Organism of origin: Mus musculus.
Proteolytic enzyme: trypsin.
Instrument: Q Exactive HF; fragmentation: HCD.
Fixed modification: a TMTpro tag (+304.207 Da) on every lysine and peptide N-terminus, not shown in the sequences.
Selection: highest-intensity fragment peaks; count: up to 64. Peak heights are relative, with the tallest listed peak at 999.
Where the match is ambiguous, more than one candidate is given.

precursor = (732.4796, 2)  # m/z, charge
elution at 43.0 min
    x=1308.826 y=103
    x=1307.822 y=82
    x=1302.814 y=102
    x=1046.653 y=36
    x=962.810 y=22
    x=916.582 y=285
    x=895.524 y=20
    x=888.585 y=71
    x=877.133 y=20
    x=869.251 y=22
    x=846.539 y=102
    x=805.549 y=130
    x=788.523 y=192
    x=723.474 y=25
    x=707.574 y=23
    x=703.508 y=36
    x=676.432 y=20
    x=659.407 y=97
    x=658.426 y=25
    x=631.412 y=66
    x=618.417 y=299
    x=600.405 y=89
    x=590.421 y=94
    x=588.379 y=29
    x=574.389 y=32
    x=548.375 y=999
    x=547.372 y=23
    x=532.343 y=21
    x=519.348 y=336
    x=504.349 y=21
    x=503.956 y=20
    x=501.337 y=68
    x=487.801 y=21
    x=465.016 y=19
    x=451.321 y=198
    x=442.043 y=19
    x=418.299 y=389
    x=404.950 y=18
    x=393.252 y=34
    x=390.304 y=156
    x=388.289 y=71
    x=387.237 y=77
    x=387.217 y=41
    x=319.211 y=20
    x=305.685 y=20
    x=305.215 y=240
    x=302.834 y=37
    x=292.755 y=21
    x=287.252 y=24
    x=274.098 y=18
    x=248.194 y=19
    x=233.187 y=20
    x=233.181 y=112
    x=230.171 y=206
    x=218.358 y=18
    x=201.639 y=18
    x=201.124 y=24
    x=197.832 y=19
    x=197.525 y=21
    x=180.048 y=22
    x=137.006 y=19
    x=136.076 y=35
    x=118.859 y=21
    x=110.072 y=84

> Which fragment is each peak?
451.321 y1+ +K | 548.375 y2+ +P | 676.432 y3+ +Q | 846.539 y5+ +LG | 1046.653 y7+ +TV | 418.299 b1+ +L | 519.348 b2+ +T | 618.417 b3+ +V | 788.523 b5+ +LG | 916.582 b6+ +Q | 658.426 y3-H2O+ | 659.407 y3-NH3+ | 501.337 b2-H2O+ | 600.405 b3-H2O+ | 390.304 a1+ | 590.421 a3+ | 888.585 a6+ | 723.474 p-H2O++ | 201.124 int. TV | 305.215 whole tag

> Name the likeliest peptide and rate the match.
LTVLGQPK
Reliability: 0.99
Lower-ranked matches: -

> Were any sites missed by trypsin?
Missed sites: 0.